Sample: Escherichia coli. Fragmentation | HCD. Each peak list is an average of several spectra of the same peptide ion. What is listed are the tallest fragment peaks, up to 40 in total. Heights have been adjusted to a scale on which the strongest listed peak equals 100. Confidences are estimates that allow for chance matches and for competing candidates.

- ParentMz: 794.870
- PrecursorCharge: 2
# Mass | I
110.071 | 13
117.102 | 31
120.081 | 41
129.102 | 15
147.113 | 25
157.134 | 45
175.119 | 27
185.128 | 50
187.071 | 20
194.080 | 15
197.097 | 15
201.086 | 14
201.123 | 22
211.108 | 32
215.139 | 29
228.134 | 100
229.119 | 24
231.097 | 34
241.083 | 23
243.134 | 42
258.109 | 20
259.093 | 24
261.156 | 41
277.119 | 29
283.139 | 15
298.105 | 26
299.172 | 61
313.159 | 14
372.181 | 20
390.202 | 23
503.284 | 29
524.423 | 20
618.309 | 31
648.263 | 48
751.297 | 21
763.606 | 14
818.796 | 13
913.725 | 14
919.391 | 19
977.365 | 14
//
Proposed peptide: VQALEEAN(+0.98)N(+0.98)DLENK, 99%
Backbone bonds with an ion: 7 of 13
Peak annotations:
- 129.102: y1-H2O
- 147.113: y1
- 211.108: b2-NH3
- 228.134: b2
- 261.156: y2
- 299.172: b3
- 372.181: int(LEE)
- 390.202: y3
- 503.284: y4
- 618.309: y5